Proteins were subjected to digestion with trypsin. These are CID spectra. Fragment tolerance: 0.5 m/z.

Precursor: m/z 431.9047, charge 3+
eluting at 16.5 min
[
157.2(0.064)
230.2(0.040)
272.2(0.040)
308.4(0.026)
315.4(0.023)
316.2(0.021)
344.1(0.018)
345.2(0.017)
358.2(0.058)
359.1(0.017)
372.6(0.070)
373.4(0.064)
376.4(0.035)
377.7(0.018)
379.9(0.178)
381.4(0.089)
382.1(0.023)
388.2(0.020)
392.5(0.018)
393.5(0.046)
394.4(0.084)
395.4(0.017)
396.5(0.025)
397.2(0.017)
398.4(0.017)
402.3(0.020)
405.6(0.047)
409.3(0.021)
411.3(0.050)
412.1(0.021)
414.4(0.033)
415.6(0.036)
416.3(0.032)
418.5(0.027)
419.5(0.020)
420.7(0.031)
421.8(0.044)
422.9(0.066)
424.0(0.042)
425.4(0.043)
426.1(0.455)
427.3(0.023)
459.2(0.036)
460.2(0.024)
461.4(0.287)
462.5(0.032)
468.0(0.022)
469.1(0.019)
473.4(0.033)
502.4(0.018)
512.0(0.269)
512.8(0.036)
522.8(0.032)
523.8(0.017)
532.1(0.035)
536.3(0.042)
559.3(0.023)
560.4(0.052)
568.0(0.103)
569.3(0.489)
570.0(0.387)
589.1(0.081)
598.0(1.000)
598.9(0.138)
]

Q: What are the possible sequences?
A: VGDTYERPK[+229.1629]
Est. probability: 99%

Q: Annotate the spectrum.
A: 157.2 -> b2; 272.2 -> b3; 376.4 -> y1; 379.9 -> y4++; 426.1 -> prec-H2O+++; 461.4 -> y5++; 473.4 -> y2; 512.0 -> y6++; 536.3 -> b5; 569.3 -> y7++; 589.1 -> y8-H2O++; 598.0 -> y8++